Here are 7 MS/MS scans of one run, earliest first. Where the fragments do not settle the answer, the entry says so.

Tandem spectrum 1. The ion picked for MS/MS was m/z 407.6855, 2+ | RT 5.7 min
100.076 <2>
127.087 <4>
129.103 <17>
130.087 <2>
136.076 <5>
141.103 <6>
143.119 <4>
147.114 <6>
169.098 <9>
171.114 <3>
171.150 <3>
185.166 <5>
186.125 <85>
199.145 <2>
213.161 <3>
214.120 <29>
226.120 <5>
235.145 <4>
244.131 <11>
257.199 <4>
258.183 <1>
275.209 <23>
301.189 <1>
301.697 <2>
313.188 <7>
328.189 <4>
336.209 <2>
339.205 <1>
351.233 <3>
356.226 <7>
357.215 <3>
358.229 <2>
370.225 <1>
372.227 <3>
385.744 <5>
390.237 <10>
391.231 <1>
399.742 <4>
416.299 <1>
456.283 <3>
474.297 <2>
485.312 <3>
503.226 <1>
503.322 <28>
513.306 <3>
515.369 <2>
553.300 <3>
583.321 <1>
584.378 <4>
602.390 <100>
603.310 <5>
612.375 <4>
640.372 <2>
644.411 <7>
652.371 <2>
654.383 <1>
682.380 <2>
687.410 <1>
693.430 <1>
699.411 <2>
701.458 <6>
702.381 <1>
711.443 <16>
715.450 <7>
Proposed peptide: GGDSHWR - 60%
Identified fragments: -

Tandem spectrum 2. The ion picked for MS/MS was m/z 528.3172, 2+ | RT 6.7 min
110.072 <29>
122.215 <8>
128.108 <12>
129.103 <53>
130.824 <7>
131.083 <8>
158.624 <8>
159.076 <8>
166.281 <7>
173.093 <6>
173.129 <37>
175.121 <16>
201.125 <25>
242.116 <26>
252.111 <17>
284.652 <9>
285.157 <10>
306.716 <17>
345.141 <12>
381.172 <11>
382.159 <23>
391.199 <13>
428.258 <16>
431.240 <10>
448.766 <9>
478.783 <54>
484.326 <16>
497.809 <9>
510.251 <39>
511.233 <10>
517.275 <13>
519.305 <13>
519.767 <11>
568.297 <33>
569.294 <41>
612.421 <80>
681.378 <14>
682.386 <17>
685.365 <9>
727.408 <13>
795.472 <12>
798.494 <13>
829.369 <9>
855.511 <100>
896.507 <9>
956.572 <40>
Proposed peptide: VTGGEPLVRK - 90%
Calculated monoisotopic mass: 1054.6135 Da
Share of listed intensity explained: 43%
Identified fragments:
110.072 <29> unassigned
122.215 <8> unassigned
128.108 <12> unassigned
129.103 <53> y1-H2O
130.824 <7> unassigned
131.083 <8> unassigned
158.624 <8> unassigned
159.076 <8> unassigned
166.281 <7> unassigned
173.093 <6> unassigned
173.129 <37> a2
175.121 <16> unassigned
201.125 <25> b2
242.116 <26> unassigned
252.111 <17> unassigned
284.652 <9> unassigned
285.157 <10> unassigned
306.716 <17> y5^2+
345.141 <12> TGGE internal
381.172 <11> unassigned
382.159 <23> unassigned
391.199 <13> unassigned
428.258 <16> y8^2+
431.240 <10> unassigned
448.766 <9> unassigned
478.783 <54> y9^2+
484.326 <16> unassigned
497.809 <9> unassigned
510.251 <39> unassigned
511.233 <10> unassigned
517.275 <13> unassigned
519.305 <13> unassigned
519.767 <11> unassigned
568.297 <33> unassigned
569.294 <41> unassigned
612.421 <80> y5
681.378 <14> unassigned
682.386 <17> unassigned
685.365 <9> unassigned
727.408 <13> unassigned
795.472 <12> unassigned
798.494 <13> y7
829.369 <9> unassigned
855.511 <100> y8
896.507 <9> unassigned
956.572 <40> unassigned

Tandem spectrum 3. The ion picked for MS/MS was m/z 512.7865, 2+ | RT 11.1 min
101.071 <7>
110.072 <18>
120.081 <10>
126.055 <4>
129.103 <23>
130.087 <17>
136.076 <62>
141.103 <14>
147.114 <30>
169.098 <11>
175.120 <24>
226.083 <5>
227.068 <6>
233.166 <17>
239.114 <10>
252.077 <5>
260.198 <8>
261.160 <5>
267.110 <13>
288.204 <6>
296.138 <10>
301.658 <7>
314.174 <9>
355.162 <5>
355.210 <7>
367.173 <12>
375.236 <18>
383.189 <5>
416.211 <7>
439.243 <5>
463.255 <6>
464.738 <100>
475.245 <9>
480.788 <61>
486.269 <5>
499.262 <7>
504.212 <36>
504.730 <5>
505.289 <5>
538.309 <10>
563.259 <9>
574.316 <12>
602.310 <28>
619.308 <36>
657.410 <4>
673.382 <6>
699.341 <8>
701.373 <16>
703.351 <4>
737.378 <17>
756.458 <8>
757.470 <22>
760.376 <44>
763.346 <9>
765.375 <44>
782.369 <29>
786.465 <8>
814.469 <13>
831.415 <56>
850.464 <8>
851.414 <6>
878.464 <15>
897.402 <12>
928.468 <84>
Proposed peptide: RAM[Oxidation]LNYLK - 90%
Calculated monoisotopic mass: 1023.5535 Da
Share of listed intensity explained: 32%
Identified fragments:
101.071 <7> unassigned
110.072 <18> unassigned
120.081 <10> unassigned
126.055 <4> unassigned
129.103 <23> y1-H2O
130.087 <17> y1-NH3
136.076 <62> imm(Y)
141.103 <14> unassigned
147.114 <30> y1
169.098 <11> unassigned
175.120 <24> unassigned
226.083 <5> unassigned
227.068 <6> unassigned
233.166 <17> unassigned
239.114 <10> unassigned
252.077 <5> unassigned
260.198 <8> y2
261.160 <5> unassigned
267.110 <13> unassigned
288.204 <6> unassigned
296.138 <10> unassigned
301.658 <7> b5^2+
314.174 <9> unassigned
355.162 <5> unassigned
355.210 <7> unassigned
367.173 <12> unassigned
375.236 <18> unassigned
383.189 <5> b6^2+
416.211 <7> unassigned
439.243 <5> unassigned
463.255 <6> unassigned
464.738 <100> unassigned
475.245 <9> unassigned
480.788 <61> precursor-CH4SO^2+
486.269 <5> unassigned
499.262 <7> unassigned
504.212 <36> unassigned
504.730 <5> unassigned
505.289 <5> unassigned
538.309 <10> b5-CH4SO
563.259 <9> unassigned
574.316 <12> a5
602.310 <28> b5
619.308 <36> unassigned
657.410 <4> unassigned
673.382 <6> unassigned
699.341 <8> unassigned
701.373 <16> b6-CH4SO
703.351 <4> unassigned
737.378 <17> a6
756.458 <8> unassigned
757.470 <22> unassigned
760.376 <44> unassigned
763.346 <9> unassigned
765.375 <44> b6
782.369 <29> unassigned
786.465 <8> unassigned
814.469 <13> unassigned
831.415 <56> unassigned
850.464 <8> a7
851.414 <6> unassigned
878.464 <15> b7
897.402 <12> unassigned
928.468 <84> unassigned
Probable co-eluting peptide: QDYDESIR [z=2] - y1 175.120, y2 288.204, y3 375.236, y5 619.308, y6 782.369, y7 897.402

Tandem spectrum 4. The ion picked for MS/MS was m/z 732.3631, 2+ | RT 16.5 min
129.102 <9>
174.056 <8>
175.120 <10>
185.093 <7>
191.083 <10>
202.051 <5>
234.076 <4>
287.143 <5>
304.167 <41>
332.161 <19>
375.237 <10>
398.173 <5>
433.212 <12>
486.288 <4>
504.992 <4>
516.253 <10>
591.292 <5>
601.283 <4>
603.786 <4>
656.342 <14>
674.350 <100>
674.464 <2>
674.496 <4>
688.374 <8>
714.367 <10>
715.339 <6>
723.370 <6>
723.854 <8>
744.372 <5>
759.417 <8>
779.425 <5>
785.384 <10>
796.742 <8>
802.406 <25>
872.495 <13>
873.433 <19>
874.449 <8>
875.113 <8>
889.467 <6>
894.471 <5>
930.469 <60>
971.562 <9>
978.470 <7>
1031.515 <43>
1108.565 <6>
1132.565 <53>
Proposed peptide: MIEDVLKDSEER - 80%
Identified fragments:
129.102 <9> unassigned
174.056 <8> unassigned
175.120 <10> y1
185.093 <7> unassigned
191.083 <10> unassigned
202.051 <5> unassigned
234.076 <4> unassigned
287.143 <5> unassigned
304.167 <41> y2
332.161 <19> unassigned
375.237 <10> unassigned
398.173 <5> unassigned
433.212 <12> y3
486.288 <4> unassigned
504.992 <4> unassigned
516.253 <10> b9^2+
591.292 <5> unassigned
601.283 <4> y10-H2O^2+
603.786 <4> unassigned
656.342 <14> unassigned
674.350 <100> unassigned
674.464 <2> unassigned
674.496 <4> unassigned
688.374 <8> unassigned
714.367 <10> unassigned
715.339 <6> unassigned
723.370 <6> unassigned
723.854 <8> precursor-NH3^2+
744.372 <5> unassigned
759.417 <8> unassigned
779.425 <5> unassigned
785.384 <10> unassigned
796.742 <8> unassigned
802.406 <25> unassigned
872.495 <13> unassigned
873.433 <19> unassigned
874.449 <8> unassigned
875.113 <8> unassigned
889.467 <6> unassigned
894.471 <5> unassigned
930.469 <60> unassigned
971.562 <9> unassigned
978.470 <7> unassigned
1031.515 <43> b9
1108.565 <6> unassigned
1132.565 <53> unassigned

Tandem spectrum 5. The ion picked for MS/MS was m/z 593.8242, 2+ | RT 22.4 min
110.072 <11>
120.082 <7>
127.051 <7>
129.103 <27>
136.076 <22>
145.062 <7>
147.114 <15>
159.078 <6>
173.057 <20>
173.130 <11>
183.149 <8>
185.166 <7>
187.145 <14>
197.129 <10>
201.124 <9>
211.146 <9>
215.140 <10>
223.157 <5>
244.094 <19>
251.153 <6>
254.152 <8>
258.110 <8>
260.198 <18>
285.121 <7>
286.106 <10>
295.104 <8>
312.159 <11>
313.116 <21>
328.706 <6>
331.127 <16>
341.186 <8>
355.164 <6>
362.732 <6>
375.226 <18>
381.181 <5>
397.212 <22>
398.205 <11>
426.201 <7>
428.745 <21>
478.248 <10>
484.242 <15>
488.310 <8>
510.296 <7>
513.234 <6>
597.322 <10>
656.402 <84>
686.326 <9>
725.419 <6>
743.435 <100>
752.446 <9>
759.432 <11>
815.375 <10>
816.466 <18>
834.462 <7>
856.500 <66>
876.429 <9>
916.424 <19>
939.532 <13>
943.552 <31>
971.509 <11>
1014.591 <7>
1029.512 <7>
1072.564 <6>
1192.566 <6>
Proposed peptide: GDASLSPAIDLK - 99%
Calculated monoisotopic mass: 1185.6241 Da
Share of listed intensity explained: 50%
Identified fragments:
110.072 <11> unassigned
120.082 <7> unassigned
127.051 <7> unassigned
129.103 <27> y1-H2O
136.076 <22> unassigned
145.062 <7> a2
147.114 <15> y1
159.078 <6> AS internal
173.057 <20> b2
173.130 <11> SL-CO internal
183.149 <8> unassigned
185.166 <7> unassigned
187.145 <14> unassigned
197.129 <10> unassigned
201.124 <9> SL internal
211.146 <9> unassigned
215.140 <10> unassigned
223.157 <5> unassigned
244.094 <19> b3
251.153 <6> unassigned
254.152 <8> unassigned
258.110 <8> unassigned
260.198 <18> y2
285.121 <7> unassigned
286.106 <10> unassigned
295.104 <8> unassigned
312.159 <11> unassigned
313.116 <21> b4-H2O
328.706 <6> y6^2+
331.127 <16> b4
341.186 <8> unassigned
355.164 <6> unassigned
362.732 <6> unassigned
375.226 <18> y3
381.181 <5> unassigned
397.212 <22> PAID internal
398.205 <11> unassigned
426.201 <7> b5-H2O
428.745 <21> unassigned
478.248 <10> unassigned
484.242 <15> unassigned
488.310 <8> y4
510.296 <7> PAIDL internal
513.234 <6> b6-H2O
597.322 <10> unassigned
656.402 <84> y6
686.326 <9> unassigned
725.419 <6> y7-H2O
743.435 <100> y7
752.446 <9> unassigned
759.432 <11> unassigned
815.375 <10> unassigned
816.466 <18> unassigned
834.462 <7> unassigned
856.500 <66> unassigned
876.429 <9> unassigned
916.424 <19> unassigned
939.532 <13> unassigned
943.552 <31> y9
971.509 <11> unassigned
1014.591 <7> y10
1029.512 <7> unassigned
1072.564 <6> unassigned
1192.566 <6> unassigned
Probable co-eluting peptide: LTDPGLEAELK [z=2] - b2 215.140, b5 484.242, y7 759.432, y9 971.509, y10 1072.564

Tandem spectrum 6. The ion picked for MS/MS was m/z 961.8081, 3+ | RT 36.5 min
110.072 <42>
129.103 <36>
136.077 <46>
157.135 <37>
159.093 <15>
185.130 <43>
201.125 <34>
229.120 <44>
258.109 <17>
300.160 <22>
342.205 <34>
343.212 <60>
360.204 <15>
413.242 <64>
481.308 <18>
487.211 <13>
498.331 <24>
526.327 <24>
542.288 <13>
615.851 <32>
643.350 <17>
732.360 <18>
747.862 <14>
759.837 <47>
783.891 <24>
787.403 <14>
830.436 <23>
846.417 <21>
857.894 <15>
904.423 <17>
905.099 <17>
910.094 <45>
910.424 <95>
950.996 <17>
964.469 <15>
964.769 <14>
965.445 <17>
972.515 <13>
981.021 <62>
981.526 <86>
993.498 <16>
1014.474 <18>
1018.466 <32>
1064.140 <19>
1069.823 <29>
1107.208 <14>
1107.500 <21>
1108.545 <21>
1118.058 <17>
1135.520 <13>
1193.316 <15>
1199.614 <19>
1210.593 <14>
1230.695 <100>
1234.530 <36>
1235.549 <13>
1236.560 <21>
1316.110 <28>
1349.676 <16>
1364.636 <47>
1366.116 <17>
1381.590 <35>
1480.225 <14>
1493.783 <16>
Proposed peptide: DLGSNYSDAPQGWYVPTYLIKGDPAR - 60%
Identified fragments:
110.072 <42> unassigned
129.103 <36> unassigned
136.077 <46> imm(Y)
157.135 <37> unassigned
159.093 <15> imm(W)
185.130 <43> unassigned
201.125 <34> a2
229.120 <44> b2
258.109 <17> unassigned
300.160 <22> unassigned
342.205 <34> unassigned
343.212 <60> y3
360.204 <15> unassigned
413.242 <64> unassigned
481.308 <18> unassigned
487.211 <13> unassigned
498.331 <24> unassigned
526.327 <24> unassigned
542.288 <13> unassigned
615.851 <32> y11^2+
643.350 <17> unassigned
732.360 <18> unassigned
747.862 <14> unassigned
759.837 <47> unassigned
783.891 <24> unassigned
787.403 <14> unassigned
830.436 <23> unassigned
846.417 <21> unassigned
857.894 <15> unassigned
904.423 <17> unassigned
905.099 <17> unassigned
910.094 <45> unassigned
910.424 <95> unassigned
950.996 <17> unassigned
964.469 <15> unassigned
964.769 <14> unassigned
965.445 <17> unassigned
972.515 <13> y17-NH3^2+
981.021 <62> y17^2+
981.526 <86> y17^2+ isotope
993.498 <16> unassigned
1014.474 <18> unassigned
1018.466 <32> unassigned
1064.140 <19> unassigned
1069.823 <29> unassigned
1107.208 <14> unassigned
1107.500 <21> unassigned
1108.545 <21> unassigned
1118.058 <17> unassigned
1135.520 <13> unassigned
1193.316 <15> unassigned
1199.614 <19> unassigned
1210.593 <14> unassigned
1230.695 <100> y11
1234.530 <36> unassigned
1235.549 <13> unassigned
1236.560 <21> unassigned
1316.110 <28> unassigned
1349.676 <16> unassigned
1364.636 <47> unassigned
1366.116 <17> unassigned
1381.590 <35> unassigned
1480.225 <14> unassigned
1493.783 <16> unassigned
Probable co-eluting peptide: LALDLIEADYPPEHYNIYPVHFTDGDNIGSDNAR [z=4] - b2 185.130, y3 360.204, b4 413.242, b5 526.327, y8 846.417, y10 1018.466

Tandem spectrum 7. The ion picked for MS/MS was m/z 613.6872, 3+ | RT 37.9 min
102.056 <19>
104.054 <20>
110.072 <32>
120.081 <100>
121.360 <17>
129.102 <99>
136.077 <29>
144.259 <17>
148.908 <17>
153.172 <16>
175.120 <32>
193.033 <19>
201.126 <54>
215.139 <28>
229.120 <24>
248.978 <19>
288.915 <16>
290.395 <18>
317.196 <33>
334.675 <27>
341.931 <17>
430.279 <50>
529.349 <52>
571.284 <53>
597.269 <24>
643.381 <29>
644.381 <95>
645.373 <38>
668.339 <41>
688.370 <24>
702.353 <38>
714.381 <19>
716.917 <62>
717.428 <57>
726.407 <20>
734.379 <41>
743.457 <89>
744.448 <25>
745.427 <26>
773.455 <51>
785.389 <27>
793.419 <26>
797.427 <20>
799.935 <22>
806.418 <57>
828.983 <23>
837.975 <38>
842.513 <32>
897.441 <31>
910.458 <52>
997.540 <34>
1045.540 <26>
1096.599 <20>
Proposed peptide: GKLDLAQAEAVVDVIAAR - 90%
Calculated monoisotopic mass: 1838.0262 Da
Share of listed intensity explained: 20%
Identified fragments:
102.056 <19> imm(E)
104.054 <20> unassigned
110.072 <32> unassigned
120.081 <100> unassigned
121.360 <17> unassigned
129.102 <99> unassigned
136.077 <29> unassigned
144.259 <17> unassigned
148.908 <17> unassigned
153.172 <16> unassigned
175.120 <32> y1
193.033 <19> unassigned
201.126 <54> unassigned
215.139 <28> unassigned
229.120 <24> unassigned
248.978 <19> unassigned
288.915 <16> unassigned
290.395 <18> unassigned
317.196 <33> y3
334.675 <27> unassigned
341.931 <17> unassigned
430.279 <50> y4
529.349 <52> y5
571.284 <53> unassigned
597.269 <24> unassigned
643.381 <29> unassigned
644.381 <95> y6
645.373 <38> unassigned
668.339 <41> unassigned
688.370 <24> unassigned
702.353 <38> unassigned
714.381 <19> unassigned
716.917 <62> unassigned
717.428 <57> unassigned
726.407 <20> b7
734.379 <41> unassigned
743.457 <89> unassigned
744.448 <25> unassigned
745.427 <26> unassigned
773.455 <51> unassigned
785.389 <27> unassigned
793.419 <26> unassigned
797.427 <20> unassigned
799.935 <22> unassigned
806.418 <57> unassigned
828.983 <23> unassigned
837.975 <38> unassigned
842.513 <32> y8
897.441 <31> unassigned
910.458 <52> unassigned
997.540 <34> b10
1045.540 <26> unassigned
1096.599 <20> b11

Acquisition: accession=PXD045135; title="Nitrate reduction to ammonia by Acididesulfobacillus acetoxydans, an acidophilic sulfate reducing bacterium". The sample was prepared from Acididesulfobacillus acetoxydans. Conditions of this sample: strain: DSM 29876; material: cells; medium: anoxic basal medium with glycerol and yeast extract; time: mid-exponential phase; treatment: nitrate as electron acceptor (20 mM nitrate). Digestion protease: trypsin. Fragmentation: HCD; instrument: Orbitrap Exploris 480.